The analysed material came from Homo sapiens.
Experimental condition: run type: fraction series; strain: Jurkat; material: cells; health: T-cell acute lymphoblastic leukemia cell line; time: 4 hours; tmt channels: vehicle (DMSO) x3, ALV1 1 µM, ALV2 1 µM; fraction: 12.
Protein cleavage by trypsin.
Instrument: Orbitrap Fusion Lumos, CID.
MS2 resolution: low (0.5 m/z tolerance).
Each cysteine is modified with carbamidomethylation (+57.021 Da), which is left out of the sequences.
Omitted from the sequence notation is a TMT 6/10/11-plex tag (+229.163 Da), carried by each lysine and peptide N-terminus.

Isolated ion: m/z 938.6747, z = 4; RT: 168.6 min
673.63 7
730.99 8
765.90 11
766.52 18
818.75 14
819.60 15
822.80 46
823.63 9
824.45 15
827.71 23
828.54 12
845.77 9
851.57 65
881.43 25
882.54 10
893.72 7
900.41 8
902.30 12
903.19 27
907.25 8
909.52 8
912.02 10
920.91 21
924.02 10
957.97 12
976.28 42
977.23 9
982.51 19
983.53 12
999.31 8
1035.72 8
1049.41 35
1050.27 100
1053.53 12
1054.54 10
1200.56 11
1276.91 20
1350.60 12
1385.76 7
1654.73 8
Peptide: QTFTGHESDINAICFFPNGNAFATGSDDATCR isolated at M+1
Match probability: 0.60
Next best: QTFTGHESDINAICFFPN[Deamidated]GNAFATGSDDATCR (confidence 0.15)
Ions assigned, taking the likeliest candidate:
822.80 → b13++
976.28 → b15++
1049.41 → y29+++ or b16++
881.43 → y8
827.71 → y16++
982.51 → y9
824.45 → y7
983.53 → y9 iso1
1053.53 → y10
765.90 → b12++
1200.56 → y11
882.54 → y8 iso1
1385.76 → y13
673.63 → b10++